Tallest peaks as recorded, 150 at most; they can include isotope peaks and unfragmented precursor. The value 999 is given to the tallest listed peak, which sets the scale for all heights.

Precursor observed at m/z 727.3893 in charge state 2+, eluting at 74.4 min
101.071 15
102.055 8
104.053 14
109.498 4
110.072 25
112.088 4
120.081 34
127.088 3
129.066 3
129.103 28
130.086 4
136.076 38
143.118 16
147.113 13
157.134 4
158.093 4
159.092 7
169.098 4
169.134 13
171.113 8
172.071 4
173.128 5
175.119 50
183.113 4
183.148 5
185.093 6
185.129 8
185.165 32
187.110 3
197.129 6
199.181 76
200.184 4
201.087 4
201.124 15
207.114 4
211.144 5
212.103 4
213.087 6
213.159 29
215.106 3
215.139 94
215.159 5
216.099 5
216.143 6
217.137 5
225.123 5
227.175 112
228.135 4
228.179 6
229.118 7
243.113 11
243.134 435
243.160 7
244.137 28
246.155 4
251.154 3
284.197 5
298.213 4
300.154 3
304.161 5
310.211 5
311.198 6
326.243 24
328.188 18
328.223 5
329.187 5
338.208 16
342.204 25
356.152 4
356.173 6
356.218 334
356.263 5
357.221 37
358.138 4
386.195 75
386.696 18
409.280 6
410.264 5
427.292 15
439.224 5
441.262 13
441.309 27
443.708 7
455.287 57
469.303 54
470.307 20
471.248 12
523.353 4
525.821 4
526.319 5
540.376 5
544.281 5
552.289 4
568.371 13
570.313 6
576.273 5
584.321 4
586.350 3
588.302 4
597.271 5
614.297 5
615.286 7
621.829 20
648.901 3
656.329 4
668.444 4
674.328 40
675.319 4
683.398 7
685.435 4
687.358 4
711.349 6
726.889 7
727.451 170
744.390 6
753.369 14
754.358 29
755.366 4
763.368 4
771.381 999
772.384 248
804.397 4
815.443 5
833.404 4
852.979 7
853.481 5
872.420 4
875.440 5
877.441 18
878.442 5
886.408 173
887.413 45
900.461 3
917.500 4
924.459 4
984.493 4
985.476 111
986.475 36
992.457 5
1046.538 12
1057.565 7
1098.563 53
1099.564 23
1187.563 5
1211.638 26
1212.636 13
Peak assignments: imm E at 102.055, imm M at 104.053, imm R-17 at 112.088, y1-17 at 158.093, internal-PA at 169.098, y1 at 175.119, internal-DP-28 at 185.093, internal-LV-28 at 185.165, internal-LL-28 at 199.181, internal-LL-28 13C at 200.184, internal-AE at 201.087, internal-DP at 213.087, internal-LV at 213.159, a2 at 215.139, a2 13C at 216.143, b2-18 at 225.123, internal-LL at 227.175, internal-LL 13C at 228.179, b2 at 243.134, b2 13C at 244.137, y2 at 304.161, internal-LLV at 326.243, internal-LVD at 328.188, a3 at 328.223, b3-18 at 338.208, b3 at 356.218, b3 13C at 357.221, y7^2 at 386.195, y7^2 13C at 386.696, a4 at 441.309, y8^2 at 443.708, internal-ELLV at 455.287, b4 at 469.303, b4 13C at 470.307, a5 at 540.376, b5 at 568.371, internal-PPAMAE at 597.271, y6 at 674.328, b6 at 683.398, y7-18 at 753.369, y7-17 at 754.358, y7-17 13C at 755.366, y7 at 771.381, y7 13C at 772.384, y8 at 886.408, y8 13C at 887.413, y9 at 985.476, y9 13C at 986.475, y10 at 1098.563, y10 13C at 1099.564, y11 at 1211.638, y11 13C at 1212.636
Leading candidate: IELLVDPPAMAER
Chance of being right: 99%
Close rivals: none found
Elemental formula: C64H108N16O20S
Monoisotopic mass: 1452.7647 Da
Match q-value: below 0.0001
Source protein: Flagellin modification protein FlmD (Pden_0088, A1AY61)
Species: Paracoccus denitrificans
Measured neutral mass: 1452.764 Da
Stretches of unproven order: I1-E2, P8-A11

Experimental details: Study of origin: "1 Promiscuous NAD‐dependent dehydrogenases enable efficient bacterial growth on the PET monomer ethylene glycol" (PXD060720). In terms of species, the sample is from Paracoccus denitrificans SD1. Sample conditions: material: cells. Protein digestion was performed with trypsin. Note that the data were acquired on Orbitrap Exploris 480 with HCD fragmentation.